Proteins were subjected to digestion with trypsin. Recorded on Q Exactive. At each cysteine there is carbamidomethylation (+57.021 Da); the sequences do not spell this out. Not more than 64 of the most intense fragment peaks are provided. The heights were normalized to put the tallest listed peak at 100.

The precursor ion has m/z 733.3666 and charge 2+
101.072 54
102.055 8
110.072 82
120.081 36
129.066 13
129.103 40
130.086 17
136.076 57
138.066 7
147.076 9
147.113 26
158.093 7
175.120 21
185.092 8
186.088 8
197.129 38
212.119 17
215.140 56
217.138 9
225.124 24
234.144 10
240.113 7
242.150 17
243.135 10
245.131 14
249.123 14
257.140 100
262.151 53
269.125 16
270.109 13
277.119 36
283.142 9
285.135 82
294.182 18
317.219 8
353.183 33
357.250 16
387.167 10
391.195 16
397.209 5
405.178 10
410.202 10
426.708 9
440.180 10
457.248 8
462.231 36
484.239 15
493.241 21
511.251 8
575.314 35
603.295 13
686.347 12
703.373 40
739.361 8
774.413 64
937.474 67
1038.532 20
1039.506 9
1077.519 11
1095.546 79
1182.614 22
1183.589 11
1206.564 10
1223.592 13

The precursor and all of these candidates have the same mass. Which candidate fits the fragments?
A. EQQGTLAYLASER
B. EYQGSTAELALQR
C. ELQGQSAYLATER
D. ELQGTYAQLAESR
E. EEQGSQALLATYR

Option D, ELQGTYAQLAESR. Looking at matched b and y ions, we get 4 for A, 1 for B, 5 for C, 12 for D and 1 for E.

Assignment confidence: high
Fragment annotation: y1 175.120 | y2 262.151 | y3 391.195 | y4 462.231 | y5 575.314 | y6 703.373 | y7 774.413 | y8 937.474 | y9 1038.532 | y10 1095.546 | y11 1223.592 | b2 243.135 | y1-NH3 158.093 | y6-NH3 686.347 | y11-NH3 1206.564 | y11-H2O 2+ 603.295 | b2-H2O 225.124 | b3-H2O 353.183 | b4-H2O 410.202 | b5-H2O 511.251 | a1 102.055 | a2 215.140 | QG internal 186.088 | LQ internal 242.150 | imm. Q 101.072 | imm. Y 136.076